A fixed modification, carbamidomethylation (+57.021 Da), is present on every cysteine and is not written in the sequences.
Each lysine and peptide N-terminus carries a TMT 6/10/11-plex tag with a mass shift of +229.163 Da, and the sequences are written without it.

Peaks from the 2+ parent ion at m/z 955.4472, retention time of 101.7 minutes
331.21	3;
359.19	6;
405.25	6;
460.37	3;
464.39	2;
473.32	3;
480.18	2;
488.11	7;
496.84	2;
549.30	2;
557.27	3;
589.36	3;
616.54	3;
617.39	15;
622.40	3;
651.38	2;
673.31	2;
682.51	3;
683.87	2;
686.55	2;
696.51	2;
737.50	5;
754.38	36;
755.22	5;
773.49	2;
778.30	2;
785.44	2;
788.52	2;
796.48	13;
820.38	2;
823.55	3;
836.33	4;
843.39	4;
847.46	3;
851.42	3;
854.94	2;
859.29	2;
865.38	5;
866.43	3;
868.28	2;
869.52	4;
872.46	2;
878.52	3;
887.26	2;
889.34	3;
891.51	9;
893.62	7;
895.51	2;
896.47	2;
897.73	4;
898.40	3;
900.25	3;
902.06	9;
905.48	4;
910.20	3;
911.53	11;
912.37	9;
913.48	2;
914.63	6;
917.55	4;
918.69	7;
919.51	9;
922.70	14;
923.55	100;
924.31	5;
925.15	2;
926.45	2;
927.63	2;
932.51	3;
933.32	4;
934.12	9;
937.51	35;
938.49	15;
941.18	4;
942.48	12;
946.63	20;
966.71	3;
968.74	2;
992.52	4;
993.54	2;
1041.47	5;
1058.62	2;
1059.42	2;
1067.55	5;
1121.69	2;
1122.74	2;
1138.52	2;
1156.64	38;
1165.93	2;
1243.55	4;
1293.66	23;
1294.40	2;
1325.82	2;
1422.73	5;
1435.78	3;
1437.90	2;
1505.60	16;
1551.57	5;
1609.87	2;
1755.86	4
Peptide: EEEPEVVDSFDTER - confident
Mods: only the fixed ones; Elemental formula: C78[13C]4H125N18[15N]O33; Calculated monoisotopic mass: 1908.8792 Da; Error: +0.4 ppm; Explained intensity: 33%; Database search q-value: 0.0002; Source protein: Large ribosomal subunit protein mL55 (Mrpl55, Q9CZ83); Protein's organism: Mus musculus; Observed mass: 1908.880 Da; Residues the ladder does not order: P4-E5, F10-D11, T12-R14
Annotated peaks: 331.21 a1, 359.19 b1, 405.25 y3, 460.37 a2, 589.36 a3, 617.39 b3, 754.38 y6, 755.22 y6+i, 843.39 b5, 851.42 y7-H2O, 869.52 y7, 942.48 b6, 946.63 precursor-H2O^2, 1041.47 b7, 1067.55 y9, 1138.52 b8-H2O, 1156.64 b8, 1243.55 b9, 1293.66 y11, 1422.73 y12, 1505.60 b11

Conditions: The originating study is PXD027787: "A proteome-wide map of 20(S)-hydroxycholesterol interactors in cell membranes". The sample under study is from Mus musculus. A biotinylated, photoreactive chemoproteomics probe mimicking the osteogenic oxysterol 20(S)-hydroxycholesterol was used to map its protein interactors in membranes of living mouse fibroblasts. Probe pulldowns with competition by 20(S)-hydroxycholesterol and related sterols were quantified by TMT multiplexing or label-free analysis. Sample conditions: strain: NIH3T3; material: cell lysate; extract: biotinylated 20(S)-hydroxycholesterol probe pulldown; method: TMT6plex labelling, real-time search. The peptides result from digestion with trypsin. The data were collected using CID fragmentation. Fragments were measured at unit resolution, so match them within 0.5 m/z.